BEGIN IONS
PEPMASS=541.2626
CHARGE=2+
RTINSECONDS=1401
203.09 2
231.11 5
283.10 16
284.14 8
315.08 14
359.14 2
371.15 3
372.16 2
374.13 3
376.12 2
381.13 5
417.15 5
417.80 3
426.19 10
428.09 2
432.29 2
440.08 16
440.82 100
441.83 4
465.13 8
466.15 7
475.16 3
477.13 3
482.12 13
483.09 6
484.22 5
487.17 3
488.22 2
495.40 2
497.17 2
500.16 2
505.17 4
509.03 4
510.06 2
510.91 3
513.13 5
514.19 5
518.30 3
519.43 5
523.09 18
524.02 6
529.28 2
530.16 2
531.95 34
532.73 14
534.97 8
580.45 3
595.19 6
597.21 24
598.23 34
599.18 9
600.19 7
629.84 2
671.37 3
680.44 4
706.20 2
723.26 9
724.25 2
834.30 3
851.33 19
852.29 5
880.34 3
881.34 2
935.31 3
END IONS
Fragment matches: a2+ = 203.09 | b2+ = 231.11 | b3+ = 359.14 | y3+ = 381.13 | y7++ = 426.19 | y4-NH3+ = 465.13 | y4+ = 482.12 | b4+ = 487.17 | precursor-H2O++ = 531.95 | y5+ = 595.19 | y6+ = 723.26 | y6+ 13C = 724.25 | y7-NH3+ = 834.30 | y7+ = 851.33 | y7+ 13C = 852.29 | b8+ = 935.31
Shortlist:
1. TEQQLTAM[+31.9898]K, fairly high, 90%
Mods: dioxidation on M8
Elemental formula: C43H76N12O18S
Precursor error: -1.4 ppm
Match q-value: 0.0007
Organism: Escherichia coli
Precursor neutral mass: 1080.511 Da
Residues whose order the peaks leave open: T1-E2, A7-M8

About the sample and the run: This sample is of Escherichia coli origin. In vitro reduction of oxidized formylated substrate by MsrA or MsrB; peptides analysed on a 30 cm C18 nanoLC column with an Easy nLC-1200 coupled to an Orbitrap Fusion Lumos, positive mode, data-dependent acquisition with CID ion-trap MS2. Experimental condition: method: C18 nanoLC, Orbitrap Fusion Lumos, positive mode, DDA CID. Proteolysis was carried out with trypsin. Peptide fragmentation: CID. MS2 resolution: low (0.5 m/z tolerance).